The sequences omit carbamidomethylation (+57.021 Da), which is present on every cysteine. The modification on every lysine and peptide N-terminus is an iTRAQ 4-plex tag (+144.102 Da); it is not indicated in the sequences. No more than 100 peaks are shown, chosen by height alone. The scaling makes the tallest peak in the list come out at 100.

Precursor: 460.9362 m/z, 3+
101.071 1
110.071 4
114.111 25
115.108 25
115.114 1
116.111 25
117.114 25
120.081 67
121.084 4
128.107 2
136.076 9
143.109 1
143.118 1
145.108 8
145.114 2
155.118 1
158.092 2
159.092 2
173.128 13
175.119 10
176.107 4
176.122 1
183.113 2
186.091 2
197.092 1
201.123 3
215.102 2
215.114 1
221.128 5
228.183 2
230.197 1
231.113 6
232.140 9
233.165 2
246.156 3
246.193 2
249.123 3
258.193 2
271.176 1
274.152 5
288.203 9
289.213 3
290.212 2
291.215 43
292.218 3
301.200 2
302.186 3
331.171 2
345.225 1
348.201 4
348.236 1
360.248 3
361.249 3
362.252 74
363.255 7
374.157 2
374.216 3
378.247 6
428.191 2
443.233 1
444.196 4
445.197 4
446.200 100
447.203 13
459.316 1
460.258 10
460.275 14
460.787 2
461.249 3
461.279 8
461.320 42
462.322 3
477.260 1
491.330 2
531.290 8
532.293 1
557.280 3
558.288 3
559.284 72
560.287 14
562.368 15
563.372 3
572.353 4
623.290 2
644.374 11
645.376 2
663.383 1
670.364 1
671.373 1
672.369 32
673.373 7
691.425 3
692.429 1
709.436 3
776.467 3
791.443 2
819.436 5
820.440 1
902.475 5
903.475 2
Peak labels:
291.22 → y1
362.25 → y2
562.37 → y4
709.44 → y5
274.15 → b1
331.17 → b2
446.20 → b3
559.28 → b4
672.37 → b5
819.44 → b6
345.23 → y2-NH3
691.43 → y5-H2O
428.19 → b3-H2O
902.48 → b7-H2O
246.16 → a1
531.29 → a4
644.37 → a5
791.44 → a6
173.13 → int. TV-CO
183.11 → int. TV-H2O
201.12 → int. TV
221.13 → int. FT-CO
231.11 → int. FT-H2O
249.12 → int. FT
461.28 → int. LFTV
120.08 → imm. F
145.11 → whole tag
114.11 → reporter ion
115.11 → reporter ion
115.11 → reporter ion
116.11 → reporter ion
117.11 → reporter ion
121.08 → imm. F M+1
292.22 → y1 M+1
363.26 → y2 M+1
447.20 → b3 M+1
532.29 → a4 M+1
560.29 → b4 M+1
563.37 → y4 M+1
645.38 → a5 M+1
673.37 → b5 M+1
692.43 → y5-H2O M+1
820.44 → b6 M+1
903.48 → b7-H2O M+1
Candidate sequences:
* EGDLLFTVAK, confident
Elemental formula: C58[13C]6H105N13[15N]2O18
Theoretical neutral mass: 1379.7904 Da
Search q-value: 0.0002
Source protein: Eukaryotic translation initiation factor 3 subunit I (Eif3i, Q9QZD9)
Species: Mus musculus
Neutral mass: 1379.787 Da
Stretches of unproven order: T7-V8

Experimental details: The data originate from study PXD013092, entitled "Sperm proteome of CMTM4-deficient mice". Material from Mus musculus was analysed. Experimental condition: material: sperm; itraq mix: Cmtm4 knockout and wild type. Protease: trypsin. Instrument for these spectra: Q Exactive.